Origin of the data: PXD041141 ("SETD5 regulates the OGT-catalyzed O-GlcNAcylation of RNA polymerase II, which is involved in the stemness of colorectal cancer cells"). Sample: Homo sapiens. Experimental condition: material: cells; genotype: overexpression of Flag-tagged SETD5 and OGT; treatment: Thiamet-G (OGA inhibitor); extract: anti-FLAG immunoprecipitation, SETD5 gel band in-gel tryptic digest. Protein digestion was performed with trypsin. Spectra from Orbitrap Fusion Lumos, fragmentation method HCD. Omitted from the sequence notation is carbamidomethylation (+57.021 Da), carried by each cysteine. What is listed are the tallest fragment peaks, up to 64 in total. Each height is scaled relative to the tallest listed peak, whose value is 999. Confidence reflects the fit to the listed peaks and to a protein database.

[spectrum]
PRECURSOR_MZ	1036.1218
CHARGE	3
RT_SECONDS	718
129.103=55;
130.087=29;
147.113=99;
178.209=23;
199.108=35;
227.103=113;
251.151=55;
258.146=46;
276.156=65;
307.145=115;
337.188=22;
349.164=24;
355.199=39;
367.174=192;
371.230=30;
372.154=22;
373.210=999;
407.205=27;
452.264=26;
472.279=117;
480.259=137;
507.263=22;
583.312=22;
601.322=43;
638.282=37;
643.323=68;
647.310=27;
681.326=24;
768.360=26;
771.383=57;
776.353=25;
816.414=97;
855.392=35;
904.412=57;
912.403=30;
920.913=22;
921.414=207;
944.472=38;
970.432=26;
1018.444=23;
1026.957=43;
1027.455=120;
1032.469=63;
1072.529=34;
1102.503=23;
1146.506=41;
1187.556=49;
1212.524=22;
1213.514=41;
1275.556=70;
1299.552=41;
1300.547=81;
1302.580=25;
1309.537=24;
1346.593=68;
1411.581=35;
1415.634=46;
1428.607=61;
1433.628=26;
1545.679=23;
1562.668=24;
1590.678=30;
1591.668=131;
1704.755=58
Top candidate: KELEM[Oxidation]EQQNEASEENNDQQSQEVPEK, probability 0.99
Formula: C123H196N36O56S
Theoretical neutral mass: 3105.3317 Da
Precursor mass error: +3.8 ppm
Explained intensity: 56%
Backbone bonds with an ion: 21 of 25
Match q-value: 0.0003
Protein: Histone-lysine N-methyltransferase SETD5 (SETD5, Q9C0A6)
Taxon: Homo sapiens
Measured neutral mass: 3105.344 Da
Fragment assignments: 129.103 y1-H2O | 130.087 y1-NH3 | 147.113 y1 | 199.108 int(PE-CO) | 227.103 int(PE) | 258.146 b2 | 276.156 y2 | 355.199 y3-H2O | 371.230 b3 | 372.154 int(QNE) | 373.210 y3 | 472.279 y4 | 583.312 y5-H2O | 601.322 y5 | 638.282 b10^2 | 647.310 b5 | 776.353 b6 | 816.414 y7 | 904.412 b7 | 944.472 y8 | 1032.469 b8 | 1072.529 y9 | 1146.506 b9 | 1187.556 y10 | 1275.556 b10 | 1309.537 b22-NH3^2 | 1346.593 b11 | 1415.634 y12 | 1433.628 b12 | 1562.668 b13